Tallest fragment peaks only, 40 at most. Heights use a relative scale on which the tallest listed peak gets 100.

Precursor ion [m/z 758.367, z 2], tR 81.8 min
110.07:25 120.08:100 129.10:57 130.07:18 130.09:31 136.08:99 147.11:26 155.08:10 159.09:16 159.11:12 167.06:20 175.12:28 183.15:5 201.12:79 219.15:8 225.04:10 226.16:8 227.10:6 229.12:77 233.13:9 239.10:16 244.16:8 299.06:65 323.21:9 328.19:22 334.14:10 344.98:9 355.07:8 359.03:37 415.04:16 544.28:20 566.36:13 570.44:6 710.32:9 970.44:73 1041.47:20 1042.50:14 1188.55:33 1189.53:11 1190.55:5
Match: DLVFAPYGEYWR, 99%
Modifications: none
Formula: C74H98N16O19
Theoretical neutral mass: 1514.7194 Da
Intensity explained: 53%
Bonds covered: 6 of 11
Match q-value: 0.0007
Stretches of unproven order: D1-L2, P6-Y7, G8-W11
Marked peaks:
y1: 175.12
y5: 710.32
y7: 970.44
y8: 1041.47
y9: 1188.55
b2: 229.12
b3: 328.19
a2: 201.12
F immonium: 120.08
Y immonium: 136.08
W immonium: 159.09

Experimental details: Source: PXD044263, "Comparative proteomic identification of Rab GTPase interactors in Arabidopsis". The material is from Arabidopsis thaliana. Recorded for this sample: strain: Col-0; material: roots; treatment: naphthyl acetic acid; dose: 5 µM; time: 3 days after treatment (17 days growth); medium: 0.3x Murashige and Skoog, 1% sucrose, liquid; extract: anti-GFP co-immunoprecipitation of crosslinked microsomes. Digestion: trypsin. The data come from Q Exactive.